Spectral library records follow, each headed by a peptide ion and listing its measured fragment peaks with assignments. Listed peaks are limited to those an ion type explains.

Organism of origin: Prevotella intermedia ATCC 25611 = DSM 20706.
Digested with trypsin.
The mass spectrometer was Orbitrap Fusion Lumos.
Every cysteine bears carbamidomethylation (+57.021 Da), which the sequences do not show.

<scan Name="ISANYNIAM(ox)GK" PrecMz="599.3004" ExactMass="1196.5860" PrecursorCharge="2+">
<peak_mz>86.096 87.055 129.102 130.086 131.081 136.076 141.066 147.113 159.076 173.128 183.113 186.087 186.123 200.140 201.124 204.134 228.134 250.119 254.150 272.162 273.120 276.103 278.114 287.172 299.172 351.170 358.209 369.177 386.205 391.195 392.158 422.207 436.185 463.194 471.293 531.257 535.291 549.272 585.336 632.311 645.300 646.282 649.335 663.313 748.399 812.398 862.442 909.415 926.442 927.442 933.481 987.492 997.476 1020.512 1066.494 1067.488 1084.510</peak_mz>
<intensity>100 5 21 5 11 12 6 15 13 65 50 21 4 4 51 26 4 14 33 5 18 4 14 14 6 40 27 7 9 4 9 81 6 5 16 5 33 3 18 6 6 5 62 6 24 41 21 10 27 28 28 4 32 31 5 12 47</intensity>
<ion>"Imm-L/I" "Imm-N" "y1-H2O" "y1-NH3" "int SA-CO" "Imm-Y" "int SA-H2O" "y1" "int SA" "a2" "b2-H2O" "int AN" "y2-H2O" "int NI-CO" "b2" "y2" "int NI" "int NY-CO" "b3-H2O" "b3" "int SAN" "int AM(ox)G" "int NY" "y3-CH4SO" "int NIA" "y3" "a4" "b4-NH3" "b4" "int YNI" "int NYN" "y4" "int SANY" "int ANYN" "y5-CH4SO" "b5-H2O" "y5" "b5" "y6-CH4SO" "y6-NH3" "b6-H2O" "b6-NH3" "y6" "b6" "y7-CH4SO" "y7" "y8-CH4SO" "y8-NH3" "y8" "y8 M+1" "y9-CH4SO" "b10-CH4SO" "y9" "y10-CH4SO" "y10-H2O" "y10-NH3" "y10"</ion>
</scan>
Match probability: 99%